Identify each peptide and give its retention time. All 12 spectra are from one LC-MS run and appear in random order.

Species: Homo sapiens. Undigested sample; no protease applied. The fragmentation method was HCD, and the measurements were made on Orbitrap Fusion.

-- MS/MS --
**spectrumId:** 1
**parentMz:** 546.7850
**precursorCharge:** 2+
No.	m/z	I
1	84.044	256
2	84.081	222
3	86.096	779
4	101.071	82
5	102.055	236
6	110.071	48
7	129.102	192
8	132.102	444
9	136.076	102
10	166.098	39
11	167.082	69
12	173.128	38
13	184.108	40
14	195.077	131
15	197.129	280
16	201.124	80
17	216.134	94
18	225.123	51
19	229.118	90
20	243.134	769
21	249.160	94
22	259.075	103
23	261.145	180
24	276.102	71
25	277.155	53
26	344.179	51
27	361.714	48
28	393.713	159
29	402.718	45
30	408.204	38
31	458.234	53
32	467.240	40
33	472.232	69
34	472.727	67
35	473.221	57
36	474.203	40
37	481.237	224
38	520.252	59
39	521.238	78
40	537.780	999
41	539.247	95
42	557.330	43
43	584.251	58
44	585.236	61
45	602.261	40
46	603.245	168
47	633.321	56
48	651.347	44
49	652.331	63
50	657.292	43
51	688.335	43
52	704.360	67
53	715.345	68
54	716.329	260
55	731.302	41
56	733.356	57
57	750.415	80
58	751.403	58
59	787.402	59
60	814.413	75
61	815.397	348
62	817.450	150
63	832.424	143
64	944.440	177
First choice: QM[Oxidation]SKELVEL (0.99)
Fragment annotation:
84.04 → immonium E-H2O
84.08 → immonium K-NH3
86.10 → immonium L/I
101.07 → a1+
102.06 → immonium E
132.10 → y1+
201.12 → internal-VE-CO
216.13 → internal-SK
229.12 → internal-VE
243.13 → y2-H2O+
259.08 → b2-NH3+
261.15 → y2+
276.10 → b2+
408.20 → b7-NH3++
472.23 → b8-H2O++
472.73 → b8-NH3++
473.22 → b4-H2O+
474.20 → b4-NH3+
481.24 → b8++
537.78 → precursor-H2O++
602.26 → b5-H2O+
603.25 → b5-NH3+
715.35 → b6-H2O+
716.33 → b6-NH3+
733.36 → b6+
814.41 → b7-H2O+
815.40 → b7-NH3+
832.42 → b7+
944.44 → b8-NH3+
Elution time: 50.4 minutes

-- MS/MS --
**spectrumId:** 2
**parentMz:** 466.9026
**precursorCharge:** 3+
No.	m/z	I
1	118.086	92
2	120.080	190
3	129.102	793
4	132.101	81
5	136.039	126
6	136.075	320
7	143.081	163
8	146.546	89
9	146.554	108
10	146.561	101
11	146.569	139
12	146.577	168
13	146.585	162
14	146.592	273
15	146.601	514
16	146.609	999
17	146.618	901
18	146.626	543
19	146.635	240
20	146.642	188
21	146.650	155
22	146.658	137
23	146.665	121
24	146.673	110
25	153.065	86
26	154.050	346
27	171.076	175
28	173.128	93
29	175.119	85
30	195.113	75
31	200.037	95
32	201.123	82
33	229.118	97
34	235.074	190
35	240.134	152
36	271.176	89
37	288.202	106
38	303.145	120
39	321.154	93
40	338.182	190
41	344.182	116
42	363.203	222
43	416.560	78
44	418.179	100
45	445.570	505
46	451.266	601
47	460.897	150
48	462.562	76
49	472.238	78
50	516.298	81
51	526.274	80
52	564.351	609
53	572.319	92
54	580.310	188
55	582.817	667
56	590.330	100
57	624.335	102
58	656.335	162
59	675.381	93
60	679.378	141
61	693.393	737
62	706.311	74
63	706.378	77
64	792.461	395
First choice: SM[Oxidation]DEKVELYRI (0.99)
Fragment annotation:
132.10 → y1+
136.08 → immonium Y
171.08 → b2-CH4SO+
235.07 → b2+
271.18 → y2-NH3+
288.20 → y2+
418.18 → b7++
445.57 → precursor-CH4SO+++
451.27 → y3+
460.90 → precursor-H2O+++
472.24 → internal-DEKV
516.30 → y8-H2O++
564.35 → y4+
582.82 → y9++
624.34 → y10-CH4SO++
656.34 → y10++
675.38 → y5-H2O+
693.39 → y5+
706.31 → b6+
792.46 → y6+
Elution time: 51.3 minutes

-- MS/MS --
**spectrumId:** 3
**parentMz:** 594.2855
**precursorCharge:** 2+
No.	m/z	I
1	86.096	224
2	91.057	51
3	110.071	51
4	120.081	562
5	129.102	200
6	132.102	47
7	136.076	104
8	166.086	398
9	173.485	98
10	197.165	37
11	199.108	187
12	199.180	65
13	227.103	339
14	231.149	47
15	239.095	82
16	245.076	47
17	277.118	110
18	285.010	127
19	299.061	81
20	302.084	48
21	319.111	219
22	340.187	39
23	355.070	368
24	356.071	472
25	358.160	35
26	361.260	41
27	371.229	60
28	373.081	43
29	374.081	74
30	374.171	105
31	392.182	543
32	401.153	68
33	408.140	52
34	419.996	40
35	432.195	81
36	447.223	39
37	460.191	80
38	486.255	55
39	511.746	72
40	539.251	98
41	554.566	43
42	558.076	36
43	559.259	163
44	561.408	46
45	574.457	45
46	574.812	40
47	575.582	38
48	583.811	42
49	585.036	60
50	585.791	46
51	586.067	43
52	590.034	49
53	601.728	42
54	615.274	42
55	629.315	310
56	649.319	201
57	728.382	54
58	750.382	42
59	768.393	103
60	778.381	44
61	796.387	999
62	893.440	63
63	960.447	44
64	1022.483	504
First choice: KIEDYFPEF (0.99)
Fragment annotation:
86.10 → immonium L/I
120.08 → immonium F
136.08 → immonium Y
166.09 → y1+
199.11 → internal-PE-CO
227.10 → internal-PE
245.08 → internal-ED
277.12 → y2-H2O+
358.16 → internal-IED
371.23 → b3+
374.17 → y3-H2O+
392.18 → y3+
408.14 → internal-EDY
447.22 → b7++
486.26 → b4+
511.75 → b8++
539.25 → y4+
649.32 → b5+
768.39 → a6+
778.38 → b6-H2O+
796.39 → b6+
893.44 → b7+
1022.48 → b8+
Elution time: 87.5 minutes

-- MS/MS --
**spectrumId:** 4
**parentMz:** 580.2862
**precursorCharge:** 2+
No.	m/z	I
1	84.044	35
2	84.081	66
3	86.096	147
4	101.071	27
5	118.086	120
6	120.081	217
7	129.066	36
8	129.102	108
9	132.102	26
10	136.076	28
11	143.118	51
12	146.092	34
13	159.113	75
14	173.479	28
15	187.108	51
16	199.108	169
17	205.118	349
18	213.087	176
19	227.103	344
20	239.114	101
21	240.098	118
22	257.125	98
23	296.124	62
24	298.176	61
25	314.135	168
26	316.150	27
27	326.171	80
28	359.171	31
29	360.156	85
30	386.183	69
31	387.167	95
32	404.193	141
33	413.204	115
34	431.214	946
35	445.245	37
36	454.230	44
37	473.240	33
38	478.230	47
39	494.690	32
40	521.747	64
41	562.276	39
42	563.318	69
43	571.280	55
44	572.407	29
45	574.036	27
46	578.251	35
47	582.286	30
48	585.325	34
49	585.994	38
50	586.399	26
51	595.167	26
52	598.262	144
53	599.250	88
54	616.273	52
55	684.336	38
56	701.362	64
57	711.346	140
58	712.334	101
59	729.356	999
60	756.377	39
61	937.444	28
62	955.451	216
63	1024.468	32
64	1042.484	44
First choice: QQFPDIPESV (0.99)
Fragment annotation:
84.04 → immonium E-H2O
86.10 → immonium L/I
101.07 → a1+
118.09 → y1+
120.08 → immonium F
187.11 → y2-H2O+
199.11 → internal-PE-CO
205.12 → y2+
213.09 → internal-PD
227.10 → internal-PE
239.11 → b2-H2O+
240.10 → b2-NH3+
257.13 → b2+
296.12 → internal-PES-H2O
314.14 → internal-PES
316.15 → y3-H2O+
326.17 → internal-PDI
360.16 → internal-FPD
386.18 → b3-H2O+
387.17 → b3-NH3+
404.19 → b3+
413.20 → y4-H2O+
431.21 → y4+
473.24 → internal-FPDI
571.28 → precursor-H2O++
598.26 → b5-H2O+
599.25 → b5-NH3+
616.27 → b5+
701.36 → a6+
711.35 → b6-H2O+
712.33 → b6-NH3+
729.36 → b6+
756.38 → y7+
937.44 → b8-H2O+
955.45 → b8+
1024.47 → b9-H2O+
1042.48 → b9+
Elution time: 79.8 minutes

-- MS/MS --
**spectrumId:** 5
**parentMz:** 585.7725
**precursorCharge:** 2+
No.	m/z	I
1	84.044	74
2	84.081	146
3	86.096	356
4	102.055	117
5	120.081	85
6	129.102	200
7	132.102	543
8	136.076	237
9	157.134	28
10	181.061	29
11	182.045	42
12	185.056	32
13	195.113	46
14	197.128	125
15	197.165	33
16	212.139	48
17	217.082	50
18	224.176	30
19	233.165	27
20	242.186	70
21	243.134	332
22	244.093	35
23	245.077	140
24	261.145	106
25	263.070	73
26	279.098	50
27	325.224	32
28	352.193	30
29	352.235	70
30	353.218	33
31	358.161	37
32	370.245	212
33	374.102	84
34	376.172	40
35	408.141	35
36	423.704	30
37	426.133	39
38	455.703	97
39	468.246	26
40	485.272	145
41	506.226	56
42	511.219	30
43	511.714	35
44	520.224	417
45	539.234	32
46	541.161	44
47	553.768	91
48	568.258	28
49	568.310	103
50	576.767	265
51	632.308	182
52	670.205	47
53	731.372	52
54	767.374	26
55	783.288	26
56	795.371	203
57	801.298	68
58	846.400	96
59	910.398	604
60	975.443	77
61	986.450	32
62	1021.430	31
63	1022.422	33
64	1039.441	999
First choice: KLQDM[Oxidation]YDEL (0.99)
Fragment annotation:
84.04 → immonium E-H2O
84.08 → immonium K-NH3
86.10 → immonium L/I
102.06 → immonium E
132.10 → y1+
136.08 → immonium Y
217.08 → internal-DE-CO
224.18 → b2-H2O+
242.19 → b2+
243.13 → y2-H2O+
244.09 → internal-QD
245.08 → internal-DE
261.15 → y2+
263.07 → internal-DM[Oxidation]
279.10 → internal-YD
352.24 → b3-H2O+
353.22 → b3-NH3+
358.16 → y3-H2O+
370.25 → b3+
376.17 → y3+
408.14 → internal-YDE
426.13 → internal-DM[Oxidation]Y
455.70 → b7++
468.25 → b4-NH3+
485.27 → b4+
511.22 → b8-H2O++
511.71 → b8-NH3++
520.22 → b8++
539.23 → y4+
541.16 → internal-DM[Oxidation]YD
553.77 → precursor-CH4SO++
568.31 → b5-CH4SO+
576.77 → precursor-H2O++
632.31 → b5+
731.37 → b6-CH4SO+
767.37 → a6+
783.29 → y6-H2O+
795.37 → b6+
801.30 → y6+
846.40 → b7-CH4SO+
910.40 → b7+
975.44 → b8-CH4SO+
1021.43 → b8-H2O+
1022.42 → b8-NH3+
1039.44 → b8+
Elution time: 50.3 minutes

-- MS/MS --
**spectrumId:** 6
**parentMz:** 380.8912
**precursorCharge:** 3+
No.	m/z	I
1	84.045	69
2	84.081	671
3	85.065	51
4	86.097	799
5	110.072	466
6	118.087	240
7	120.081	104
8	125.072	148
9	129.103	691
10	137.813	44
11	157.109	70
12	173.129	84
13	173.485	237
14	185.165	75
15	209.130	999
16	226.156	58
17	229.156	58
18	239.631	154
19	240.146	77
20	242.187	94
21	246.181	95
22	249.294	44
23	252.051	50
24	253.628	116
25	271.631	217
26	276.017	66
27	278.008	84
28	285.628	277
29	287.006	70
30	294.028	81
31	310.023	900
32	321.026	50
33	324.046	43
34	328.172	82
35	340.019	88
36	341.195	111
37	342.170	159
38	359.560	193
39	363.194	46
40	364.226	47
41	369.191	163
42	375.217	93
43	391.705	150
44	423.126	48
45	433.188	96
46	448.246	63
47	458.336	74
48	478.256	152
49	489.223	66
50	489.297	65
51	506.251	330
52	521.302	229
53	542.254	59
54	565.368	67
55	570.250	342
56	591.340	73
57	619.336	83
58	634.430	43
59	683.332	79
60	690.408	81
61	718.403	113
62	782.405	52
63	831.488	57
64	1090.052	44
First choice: RM[Oxidation]EHLVLKV (0.99)
Fragment annotation:
84.05 → immonium E-H2O
84.08 → immonium K-NH3
86.10 → immonium L/I
110.07 → immonium H
118.09 → y1+
229.16 → y2-NH3+
240.15 → b2-CH4SO+
246.18 → y2+
285.63 → b4++
342.17 → b5++
359.56 → precursor-CH4SO+++
369.19 → b3-CH4SO+
375.22 → precursor-NH3+++
391.71 → b6++
433.19 → b3+
448.25 → b7++
458.34 → y4+
506.25 → b4-CH4SO+
542.25 → a4+
570.25 → b4+
619.34 → b5-CH4SO+
683.33 → b5+
718.40 → b6-CH4SO+
782.41 → b6+
831.49 → b7-CH4SO+
Elution time: 39.8 minutes

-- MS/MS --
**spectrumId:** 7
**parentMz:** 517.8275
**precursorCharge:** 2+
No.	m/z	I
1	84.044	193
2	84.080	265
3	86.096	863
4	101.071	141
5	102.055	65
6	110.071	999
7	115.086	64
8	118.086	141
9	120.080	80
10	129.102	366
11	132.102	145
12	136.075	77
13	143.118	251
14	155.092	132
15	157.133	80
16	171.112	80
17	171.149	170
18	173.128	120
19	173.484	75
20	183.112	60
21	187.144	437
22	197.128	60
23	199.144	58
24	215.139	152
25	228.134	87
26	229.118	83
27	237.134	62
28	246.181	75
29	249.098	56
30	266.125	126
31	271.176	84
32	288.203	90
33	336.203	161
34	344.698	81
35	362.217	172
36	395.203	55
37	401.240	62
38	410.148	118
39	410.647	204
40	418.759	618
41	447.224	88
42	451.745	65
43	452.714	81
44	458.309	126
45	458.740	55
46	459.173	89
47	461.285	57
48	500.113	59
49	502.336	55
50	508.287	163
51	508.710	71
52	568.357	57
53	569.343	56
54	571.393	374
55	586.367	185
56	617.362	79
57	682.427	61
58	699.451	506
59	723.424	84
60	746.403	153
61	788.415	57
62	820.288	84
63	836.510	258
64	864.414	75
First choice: VVHQGLIRI (0.98)
Fragment annotation:
84.04 → immonium Q-NH3
86.10 → immonium L/I
101.07 → immonium Q
110.07 → immonium H
132.10 → y1+
143.12 → internal-GL-CO
171.11 → internal-GL
171.15 → a2+
199.14 → b2+
237.13 → internal-VH
266.13 → internal-HQ
271.18 → y2-NH3+
288.20 → y2+
336.20 → b3+
418.76 → y7++
571.39 → y5+
682.43 → y6-NH3+
699.45 → y6+
836.51 → y7+
Elution time: 48.9 minutes

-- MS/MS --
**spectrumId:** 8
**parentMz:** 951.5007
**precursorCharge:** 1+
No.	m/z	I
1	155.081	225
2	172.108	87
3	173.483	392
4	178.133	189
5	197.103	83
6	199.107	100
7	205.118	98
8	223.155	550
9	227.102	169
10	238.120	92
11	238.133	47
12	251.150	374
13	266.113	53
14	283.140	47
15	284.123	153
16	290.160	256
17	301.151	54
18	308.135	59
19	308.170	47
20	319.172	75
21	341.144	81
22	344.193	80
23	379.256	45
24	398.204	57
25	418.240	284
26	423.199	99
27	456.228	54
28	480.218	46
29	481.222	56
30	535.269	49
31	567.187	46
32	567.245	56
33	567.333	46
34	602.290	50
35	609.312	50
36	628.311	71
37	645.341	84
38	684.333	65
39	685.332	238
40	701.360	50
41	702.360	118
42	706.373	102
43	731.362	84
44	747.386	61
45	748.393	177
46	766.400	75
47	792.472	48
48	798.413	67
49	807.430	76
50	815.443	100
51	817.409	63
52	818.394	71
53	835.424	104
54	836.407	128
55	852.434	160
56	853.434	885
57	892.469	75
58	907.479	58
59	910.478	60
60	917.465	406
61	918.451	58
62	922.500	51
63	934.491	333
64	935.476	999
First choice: HLGPEGRSV (0.98)
Fragment annotation:
205.12 → y2+
223.16 → a2+
251.15 → b2+
266.11 → internal-GPE-H2O
284.12 → internal-GPE
308.17 → b3+
341.14 → internal-GPEG
418.24 → y4+
684.33 → y7-NH3+
701.36 → y7+
747.39 → b7+
Elution time: 25.2 minutes

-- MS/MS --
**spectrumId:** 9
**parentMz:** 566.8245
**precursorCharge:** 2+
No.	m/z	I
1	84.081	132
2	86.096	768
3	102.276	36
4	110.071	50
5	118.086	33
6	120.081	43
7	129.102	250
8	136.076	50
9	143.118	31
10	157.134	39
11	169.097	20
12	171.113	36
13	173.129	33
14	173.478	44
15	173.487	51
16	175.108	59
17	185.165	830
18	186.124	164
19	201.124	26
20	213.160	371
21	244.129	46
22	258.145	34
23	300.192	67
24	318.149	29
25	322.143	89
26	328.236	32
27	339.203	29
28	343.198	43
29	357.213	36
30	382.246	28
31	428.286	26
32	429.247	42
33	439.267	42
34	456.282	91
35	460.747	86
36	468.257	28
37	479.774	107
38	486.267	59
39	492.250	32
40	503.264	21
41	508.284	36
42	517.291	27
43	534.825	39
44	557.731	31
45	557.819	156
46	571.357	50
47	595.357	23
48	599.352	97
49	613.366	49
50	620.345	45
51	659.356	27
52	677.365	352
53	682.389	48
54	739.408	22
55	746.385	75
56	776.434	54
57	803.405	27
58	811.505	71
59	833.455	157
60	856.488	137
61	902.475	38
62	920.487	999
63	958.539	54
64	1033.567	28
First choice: VISGVGKGIM[Oxidation]GV (0.99)
Fragment annotation:
84.08 → immonium K-NH3
86.10 → immonium L/I
118.09 → y1+
143.12 → internal-GI-CO
171.11 → internal-GI
173.13 → internal-IS-CO
175.11 → y2+
185.17 → a2+
186.12 → internal-GK
201.12 → internal-IS
213.16 → b2+
244.13 → internal-SGV
258.15 → y3-CH4SO+
300.19 → b3+
318.15 → internal-GIM[Oxidation]
322.14 → y3+
339.20 → b4-H2O+
357.21 → b4+
428.29 → a5+
456.28 → b5+
460.75 → y10++
479.77 → b10++
492.25 → y5+
508.28 → b11++
517.29 → y11++
534.83 → precursor-CH4SO++
557.82 → precursor-H2O++
613.37 → y7-CH4SO+
620.35 → y6+
677.37 → y7+
776.43 → y8+
811.51 → b9+
833.46 → y9+
856.49 → y10-CH4SO+
902.48 → y10-H2O+
920.49 → y10+
958.54 → b10+
1033.57 → y11+
Elution time: 49.7 minutes

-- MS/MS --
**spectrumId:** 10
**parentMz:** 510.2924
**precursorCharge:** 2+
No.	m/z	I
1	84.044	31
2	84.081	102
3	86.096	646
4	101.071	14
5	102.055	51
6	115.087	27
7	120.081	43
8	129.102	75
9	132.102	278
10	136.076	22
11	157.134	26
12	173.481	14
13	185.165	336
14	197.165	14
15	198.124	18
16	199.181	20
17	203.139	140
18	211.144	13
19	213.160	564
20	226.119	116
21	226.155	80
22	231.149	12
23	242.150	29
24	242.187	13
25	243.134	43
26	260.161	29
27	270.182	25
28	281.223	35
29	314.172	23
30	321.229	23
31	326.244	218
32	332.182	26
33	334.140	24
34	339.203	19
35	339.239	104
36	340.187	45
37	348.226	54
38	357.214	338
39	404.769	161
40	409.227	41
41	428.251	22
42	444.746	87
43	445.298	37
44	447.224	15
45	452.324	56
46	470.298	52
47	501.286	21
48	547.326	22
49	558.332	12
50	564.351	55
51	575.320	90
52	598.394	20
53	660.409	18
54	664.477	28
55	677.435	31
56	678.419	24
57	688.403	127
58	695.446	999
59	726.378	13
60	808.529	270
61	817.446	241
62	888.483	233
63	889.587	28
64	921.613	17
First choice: KLDAFIEAL (0.99)
Fragment annotation:
84.04 → immonium E-H2O
84.08 → immonium K-NH3
86.10 → immonium L/I
102.06 → immonium E
120.08 → immonium F
132.10 → y1+
203.14 → y2+
242.19 → b2+
314.17 → y3-H2O+
332.18 → y3+
334.14 → internal-DAF
339.20 → b3-H2O+
340.19 → b3-NH3+
357.21 → b3+
409.23 → b7++
428.25 → b4+
444.75 → b8++
447.22 → internal-LDAF
501.29 → precursor-H2O++
547.33 → a5+
575.32 → b5+
660.41 → a6+
688.40 → b6+
817.45 → b7+
888.48 → b8+
Likely also present: VLIPKLPQL, 2+, precursor 510.84. Ions: b2+ 213.16, y2+ 260.16, b3+ 326.24, y4+ 470.30, y5+ 598.39, b6+ 664.48, y6+ 695.45, y7+ 808.53, b8+ 889.59, y8+ 921.61
Elution time: 85.3 minutes

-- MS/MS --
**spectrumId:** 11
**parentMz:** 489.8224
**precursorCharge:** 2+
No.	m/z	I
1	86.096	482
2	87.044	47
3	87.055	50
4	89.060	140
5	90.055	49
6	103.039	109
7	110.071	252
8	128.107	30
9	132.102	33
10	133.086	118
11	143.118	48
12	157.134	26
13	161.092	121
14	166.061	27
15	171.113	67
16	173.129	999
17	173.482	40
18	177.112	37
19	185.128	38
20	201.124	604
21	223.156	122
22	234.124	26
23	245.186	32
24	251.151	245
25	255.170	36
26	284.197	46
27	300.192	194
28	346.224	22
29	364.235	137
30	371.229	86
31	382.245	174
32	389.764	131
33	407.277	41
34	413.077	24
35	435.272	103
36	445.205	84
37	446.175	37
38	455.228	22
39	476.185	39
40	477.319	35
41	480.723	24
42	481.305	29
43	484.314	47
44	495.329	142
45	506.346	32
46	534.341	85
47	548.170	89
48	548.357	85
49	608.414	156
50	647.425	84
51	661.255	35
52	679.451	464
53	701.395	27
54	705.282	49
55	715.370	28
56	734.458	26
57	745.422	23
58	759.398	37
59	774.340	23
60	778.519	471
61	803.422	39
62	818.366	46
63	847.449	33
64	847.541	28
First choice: SLVAILHLL (0.99)
Fragment annotation:
86.10 → immonium L/I
110.07 → immonium H
132.10 → y1+
143.12 → internal-VA-CO
157.13 → internal-AI-CO
171.11 → internal-VA
173.13 → a2+
185.13 → internal-AI
201.12 → b2+
223.16 → internal-LH-CO
245.19 → y2+
251.15 → internal-LH
284.20 → internal-LVA
300.19 → b3+
364.24 → y3-H2O+
371.23 → b4+
382.25 → y3+
389.76 → y7++
435.27 → internal-AILH
477.32 → y4-H2O+
481.31 → precursor-NH3++
484.31 → b5+
495.33 → y4+
608.41 → y5+
679.45 → y6+
734.46 → b7+
778.52 → y7+
847.54 → b8+
Elution time: 107.7 minutes

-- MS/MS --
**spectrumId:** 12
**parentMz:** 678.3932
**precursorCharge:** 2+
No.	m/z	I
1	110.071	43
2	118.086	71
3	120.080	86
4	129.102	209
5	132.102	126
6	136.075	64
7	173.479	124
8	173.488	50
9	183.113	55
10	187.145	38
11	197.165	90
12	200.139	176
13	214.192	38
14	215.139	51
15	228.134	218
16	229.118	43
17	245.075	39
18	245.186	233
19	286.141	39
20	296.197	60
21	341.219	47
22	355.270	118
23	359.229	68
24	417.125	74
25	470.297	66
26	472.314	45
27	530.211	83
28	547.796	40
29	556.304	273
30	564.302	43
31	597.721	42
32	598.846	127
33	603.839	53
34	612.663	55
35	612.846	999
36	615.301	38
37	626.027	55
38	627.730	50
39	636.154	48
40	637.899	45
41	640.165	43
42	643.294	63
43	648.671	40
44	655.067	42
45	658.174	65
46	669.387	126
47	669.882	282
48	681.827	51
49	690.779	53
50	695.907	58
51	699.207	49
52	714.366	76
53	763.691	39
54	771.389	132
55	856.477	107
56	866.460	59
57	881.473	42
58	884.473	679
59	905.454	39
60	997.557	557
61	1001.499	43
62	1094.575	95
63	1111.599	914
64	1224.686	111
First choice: KIIDEDGLLNLI (0.99)
Fragment annotation:
132.10 → y1+
200.14 → internal-LN-CO
214.19 → a2+
228.13 → internal-LN
229.12 → internal-ID
245.08 → internal-DE
245.19 → y2+
286.14 → internal-DGL
341.22 → y3-H2O+
355.27 → b3+
359.23 → y3+
417.13 → internal-DEDG
470.30 → b4+
472.31 → y4+
547.80 → b10-NH3++
556.30 → b10++
603.84 → b11-H2O++
612.85 → b11++
669.39 → precursor-H2O++
669.88 → precursor-NH3++
714.37 → b6+
771.39 → b7+
856.48 → a8+
866.46 → b8-H2O+
884.47 → b8+
997.56 → b9+
1094.58 → b10-NH3+
1111.60 → b10+
1224.69 → b11+
Elution time: 100.2 minutes